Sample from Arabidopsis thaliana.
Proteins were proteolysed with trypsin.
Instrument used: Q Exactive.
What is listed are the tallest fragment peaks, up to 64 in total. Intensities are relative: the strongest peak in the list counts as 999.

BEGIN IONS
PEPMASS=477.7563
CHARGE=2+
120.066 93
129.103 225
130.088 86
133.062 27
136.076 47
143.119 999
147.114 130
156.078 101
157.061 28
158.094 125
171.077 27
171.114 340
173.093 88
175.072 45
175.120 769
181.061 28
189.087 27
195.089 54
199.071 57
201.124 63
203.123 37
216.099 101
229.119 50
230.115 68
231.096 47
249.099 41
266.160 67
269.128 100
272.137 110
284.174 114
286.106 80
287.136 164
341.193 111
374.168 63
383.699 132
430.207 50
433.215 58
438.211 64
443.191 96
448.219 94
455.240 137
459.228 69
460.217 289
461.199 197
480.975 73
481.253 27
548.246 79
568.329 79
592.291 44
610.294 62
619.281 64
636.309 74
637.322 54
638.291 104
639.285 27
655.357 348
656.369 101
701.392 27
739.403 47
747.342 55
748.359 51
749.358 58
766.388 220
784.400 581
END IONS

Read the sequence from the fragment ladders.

At charge 2+, a precursor m/z of 477.7563 gives a neutral mass of 953.498 Da.

For the y series, read from the C-terminus and start from water plus a proton (19.018):
y1 147.114: +128.096 = K
y2 284.174: +137.060 = H
y3 341.193: +57.019 = G
y4 455.240: +114.047 = N
y5 568.329: +113.089 = L/I
y6 655.357: +87.028 = S
y7 784.400: +129.043 = E
Intact peptide (MH+) less the final y ion: 170.11 = a mass that would fit A + V, or G + L/I

Result: {170.11}ESLNGHK, incomplete where a mass is shown. L = Leu or Ile.

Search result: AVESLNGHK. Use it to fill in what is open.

Gap 170.11 -> AV (170.106)
Peptide mass: 953.493 Da (calculated).

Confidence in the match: confident, 99%
Matched peaks:
m/z 147.114: y1+
m/z 284.174: y2+
m/z 341.193: y3+
m/z 455.240: y4+
m/z 568.329: y5+
m/z 655.357: y6+
m/z 784.400: y7+
m/z 171.114: b2+
m/z 129.103: y1-H2O+
m/z 130.088: y1-NH3+
m/z 438.211: y4-NH3+
m/z 766.388: y7-H2O+
m/z 383.699: y7-H2O++
m/z 143.119: a2+
m/z 195.089: internal GH
m/z 201.124: internal SL
m/z 229.119: internal VE